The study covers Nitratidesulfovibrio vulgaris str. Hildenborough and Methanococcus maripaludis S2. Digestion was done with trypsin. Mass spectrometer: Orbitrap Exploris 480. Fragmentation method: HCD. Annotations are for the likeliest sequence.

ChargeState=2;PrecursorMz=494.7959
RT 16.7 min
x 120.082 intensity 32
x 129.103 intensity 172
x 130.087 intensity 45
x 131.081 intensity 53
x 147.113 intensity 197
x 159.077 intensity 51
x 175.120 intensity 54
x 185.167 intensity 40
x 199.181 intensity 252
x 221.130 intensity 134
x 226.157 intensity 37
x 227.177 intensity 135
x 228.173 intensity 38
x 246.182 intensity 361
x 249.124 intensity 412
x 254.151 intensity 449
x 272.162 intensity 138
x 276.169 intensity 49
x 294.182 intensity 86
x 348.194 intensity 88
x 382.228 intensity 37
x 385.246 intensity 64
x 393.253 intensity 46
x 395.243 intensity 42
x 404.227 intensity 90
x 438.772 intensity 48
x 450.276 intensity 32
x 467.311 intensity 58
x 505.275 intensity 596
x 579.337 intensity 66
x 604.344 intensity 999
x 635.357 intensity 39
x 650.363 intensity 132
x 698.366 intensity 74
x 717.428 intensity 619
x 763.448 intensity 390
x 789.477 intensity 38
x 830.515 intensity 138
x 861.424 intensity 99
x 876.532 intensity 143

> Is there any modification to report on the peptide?
No, nothing to report.

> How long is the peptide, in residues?
Peptide length = 9 residues.

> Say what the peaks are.
y(1): 175.12
y(2): 276.17
y(3): 404.23
y(4): 505.28
y(5): 604.34
y(6): 717.43
y(7): 830.52
b(2): 159.08
b(3): 272.16
b(4): 385.25
b(3)-18: 254.15
a(2): 131.08
internal LL-28: 199.18
internal LL: 227.18

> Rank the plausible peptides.
GTLLVTQTR [99%]

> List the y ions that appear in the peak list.
y1, y2, y3, y4, y5, y6 and y7.

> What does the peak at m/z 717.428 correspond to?
The annotation at m/z 717.428 is y(6), which stands for the last 6 residues (LVTQTR), charge 1+.